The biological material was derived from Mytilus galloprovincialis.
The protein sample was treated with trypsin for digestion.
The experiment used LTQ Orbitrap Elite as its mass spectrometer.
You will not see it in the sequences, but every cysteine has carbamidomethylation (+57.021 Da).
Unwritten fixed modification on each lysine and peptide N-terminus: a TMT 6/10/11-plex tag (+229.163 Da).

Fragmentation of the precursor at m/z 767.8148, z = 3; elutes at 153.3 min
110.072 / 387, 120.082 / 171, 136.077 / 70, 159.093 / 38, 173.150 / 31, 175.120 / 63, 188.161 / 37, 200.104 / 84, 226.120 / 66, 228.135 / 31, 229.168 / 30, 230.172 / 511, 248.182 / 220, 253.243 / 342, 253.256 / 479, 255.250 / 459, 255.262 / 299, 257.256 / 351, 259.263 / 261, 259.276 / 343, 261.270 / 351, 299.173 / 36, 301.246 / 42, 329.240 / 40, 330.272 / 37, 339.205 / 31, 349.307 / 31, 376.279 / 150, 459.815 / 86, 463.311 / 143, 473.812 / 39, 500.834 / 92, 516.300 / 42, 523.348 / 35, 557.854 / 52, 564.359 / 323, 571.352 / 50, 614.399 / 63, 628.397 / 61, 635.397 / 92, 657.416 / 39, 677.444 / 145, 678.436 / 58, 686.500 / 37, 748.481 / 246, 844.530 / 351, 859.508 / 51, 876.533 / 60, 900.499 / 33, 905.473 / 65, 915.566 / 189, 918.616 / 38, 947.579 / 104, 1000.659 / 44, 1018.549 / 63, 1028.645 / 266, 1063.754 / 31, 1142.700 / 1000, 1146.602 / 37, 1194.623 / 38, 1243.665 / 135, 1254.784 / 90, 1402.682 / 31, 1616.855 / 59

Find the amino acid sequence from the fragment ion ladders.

The precursor, m/z 767.8148 with charge state 3+, has neutral mass 2300.423 Da.

y ladder from the C-terminus, baseline water + proton = 19.018:
y1 376.279: +357.261 = K(+229.16)
y2 463.311: +87.032 = S
y3 564.359: +101.048 = T
y4 677.444: +113.085 = L/I
y5 748.481: +71.037 = A
y6 876.533: +128.052 = Q
y7 947.579: +71.046 = A
Interval from the last y ion to the full peptide (MH+): 1353.85 = a gap (residues unknown)

The b ions, taken from the N-terminus, build up from a proton (1.007):
b? 844.530: +843.523 = a gap (residues unknown)
b? 915.566: +71.036 = A
b? 1028.645: +113.079 = L/I
b? 1142.700: +114.055 = N

The complement of y 947.579 lies 212.16 from b 1142.700: maybe L/I + V; order not shown

These singly charged ions give only part of the sequence: (843.523 Da)ALN(212.16 Da)AQALTSK. I and L are not distinguished.

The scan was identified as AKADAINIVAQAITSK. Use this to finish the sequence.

843.523 = [TMT6plex]-AK[TMT6plex]AD (calculated 843.522)
212.16 = IV (calculated 212.152)
Peptide mass: 2300.404 Da (calculated).

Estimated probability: 99%
Fragment matches:
y1: 376.279
y2: 463.311
y3: 564.359
y4: 677.444
y5: 748.481
y6: 876.533
y7: 947.579
b4: 844.530
b5: 915.566
b6: 1028.645
b7: 1142.700
b8++: 628.397
y6-NH3: 859.508
a6: 1000.659
int AIN: 299.173
whole tag: 230.172